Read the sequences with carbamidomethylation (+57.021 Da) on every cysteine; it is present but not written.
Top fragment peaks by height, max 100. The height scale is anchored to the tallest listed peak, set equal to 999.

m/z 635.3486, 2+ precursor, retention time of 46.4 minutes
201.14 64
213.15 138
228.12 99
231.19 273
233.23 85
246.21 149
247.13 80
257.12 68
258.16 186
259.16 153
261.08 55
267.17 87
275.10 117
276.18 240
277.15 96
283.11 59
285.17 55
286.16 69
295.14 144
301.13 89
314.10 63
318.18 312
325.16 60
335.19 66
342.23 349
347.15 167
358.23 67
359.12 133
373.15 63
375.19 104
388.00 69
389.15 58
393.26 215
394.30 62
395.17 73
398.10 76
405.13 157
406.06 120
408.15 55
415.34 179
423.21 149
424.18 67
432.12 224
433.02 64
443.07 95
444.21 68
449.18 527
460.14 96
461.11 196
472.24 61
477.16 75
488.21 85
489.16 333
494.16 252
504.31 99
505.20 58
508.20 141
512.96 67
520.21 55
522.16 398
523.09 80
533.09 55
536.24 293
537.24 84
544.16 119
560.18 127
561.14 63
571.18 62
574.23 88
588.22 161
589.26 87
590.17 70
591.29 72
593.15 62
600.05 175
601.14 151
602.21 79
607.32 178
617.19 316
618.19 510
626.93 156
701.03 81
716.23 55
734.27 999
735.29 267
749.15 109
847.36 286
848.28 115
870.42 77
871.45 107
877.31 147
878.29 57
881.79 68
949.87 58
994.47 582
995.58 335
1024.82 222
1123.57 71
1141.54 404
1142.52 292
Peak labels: 228.12 (y(2)-H2O) | 246.21 (y(2)) | 258.16 (b(2)-H2O) | 276.18 (b(2)) | 375.19 (y(3)-H2O) | 393.26 (y(3)) | 394.30 (y(3) M+1) | 395.17 (a(3)) | 405.13 (b(3)-H2O) | 423.21 (b(3)) | 508.20 (a(4)) | 522.16 (y(4)) | 523.09 (y(4) M+1) | 536.24 (b(4)) | 537.24 (b(4) M+1) | 716.23 (y(6)-H2O) | 734.27 (y(6)) | 735.29 (y(6) M+1) | 847.36 (y(7)) | 848.28 (y(7) M+1) | 877.31 (b(7)) | 878.29 (b(7) M+1) | 994.47 (y(8)) | 995.58 (y(8) M+1) | 1141.54 (y(9)) | 1142.52 (y(9) M+1)
Match: KFFLPDEFVK
Certainty: 99%
PTMs: none | Formula: C64H92N12O15 | Calculated monoisotopic mass: 1268.6805 Da | Mass error: +1.7 ppm | Protein: Probable phosphatase YqeG (yqeG, P54452) | Residues: 4-13 | Neutral mass: 1268.683 Da | Stretches of unproven order: P5-D6, V9-K10

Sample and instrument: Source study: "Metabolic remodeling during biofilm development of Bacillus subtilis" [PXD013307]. The biological material was derived from Bacillus subtilis subsp. subtilis NCIB 3610 = ATCC 6051 = DSM 10. Time-resolved study of metabolic remodeling during pellicle biofilm development in Bacillus subtilis, combining metabolomics, transcriptomics and proteomics. Biofilm cells were sampled at time points from 8 to 32 hours of growth; these runs are proteomic analyses of late biofilm time points. Cell pellets lysed in 6 M guanidine HCl with heating, methanol precipitation, reduction/alkylation (TCEP/CAA) in urea, overnight trypsin digestion, Strata-X desalting; peptides analysed by nanoLC-MS/MS on Orbitrap instruments. Experimental condition: strain: NCIB 3610; material: pellicle biofilm cells; time: 32 h. Proteins were digested with trypsin. Fragmentation by HCD. Fragment masses are of low resolution, good to about 0.5 m/z.